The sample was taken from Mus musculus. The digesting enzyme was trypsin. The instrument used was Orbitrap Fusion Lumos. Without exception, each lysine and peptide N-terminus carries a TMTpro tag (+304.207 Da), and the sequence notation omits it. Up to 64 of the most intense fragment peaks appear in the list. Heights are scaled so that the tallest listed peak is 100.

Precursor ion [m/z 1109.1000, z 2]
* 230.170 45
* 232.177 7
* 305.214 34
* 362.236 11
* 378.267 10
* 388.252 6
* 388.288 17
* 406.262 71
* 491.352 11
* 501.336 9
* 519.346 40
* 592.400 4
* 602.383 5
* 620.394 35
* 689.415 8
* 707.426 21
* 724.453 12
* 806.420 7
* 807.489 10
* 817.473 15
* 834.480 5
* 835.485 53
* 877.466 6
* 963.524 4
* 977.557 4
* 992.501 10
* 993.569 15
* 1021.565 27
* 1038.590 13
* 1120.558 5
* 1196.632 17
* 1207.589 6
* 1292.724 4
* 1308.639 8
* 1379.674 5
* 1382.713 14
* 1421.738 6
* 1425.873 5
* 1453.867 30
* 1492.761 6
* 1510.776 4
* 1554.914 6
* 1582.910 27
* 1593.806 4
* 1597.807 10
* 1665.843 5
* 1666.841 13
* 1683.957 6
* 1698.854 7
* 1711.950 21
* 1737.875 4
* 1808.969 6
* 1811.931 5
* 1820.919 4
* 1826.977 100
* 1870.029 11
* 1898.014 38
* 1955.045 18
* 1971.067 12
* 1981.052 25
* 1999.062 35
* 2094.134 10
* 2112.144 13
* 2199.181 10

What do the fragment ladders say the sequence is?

Precursor record: m/z 1109.1000 | charge 2+ | neutral mass 2216.185 Da.

y ions, from the C-terminus, starting at water plus a proton (19.018):
y? 1196.632: +1177.614 = an unassigned stretch
y? 1382.713: +186.081 = W
y? 1510.776: +128.063 = Q
y? 1597.807: +87.031 = S
y? 1698.854: +101.047 = T
y? 1811.931: +113.077 = L/I
Taking the last y ion from MH+ leaves 405.26 = T with the terminal +304.21

The b ions, taken from the N-terminus, build up from a proton (1.007):
b1 406.262: +405.255 = T with the terminal +304.21
b2 519.346: +113.084 = L/I
b3 620.394: +101.048 = T
b4 707.426: +87.032 = S
b5 835.485: +128.059 = Q
b6 1021.565: +186.080 = W
b7 1453.867: +432.302 = K(+304.21)
b8 1582.910: +129.043 = E
b9 1711.950: +129.040 = E
b10 1826.977: +115.027 = D
b11 1898.014: +71.037 = A
b12 1999.062: +101.048 = T
b13 2112.144: +113.082 = L/I
Delta (MH+ - H2O - last b): 87.04 = S

Result: TITSQWKEEDATLS, 2216.182 Da (calculated). Telling L from I takes more than these masses.

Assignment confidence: almost certain, 99%
What each peak is:
whole tag 305.214
a1 378.267
b1 406.262
a2 491.352
b2-H2O 501.336
b2 519.346
a3 592.400
b3-H2O 602.383
b3 620.394
b4-H2O 689.415
b4 707.426
int KEED 806.420
a5 807.489
b5-H2O 817.473
int SQWK 834.480
b5 835.485
a6 993.569
b6 1021.565
y8 1196.632
y9 1382.713
a7 1425.873
b7 1453.867
y10-H2O 1492.761
y10 1510.776
a8 1554.914
b8 1582.910
y11 1597.807
a9 1683.957
y12 1698.854
b9 1711.950
b10-H2O 1808.969
y13 1811.931
b10 1826.977
a11 1870.029
b11 1898.014
a12 1971.067
b12-H2O 1981.052
b12 1999.062
b13-H2O 2094.134
b13 2112.144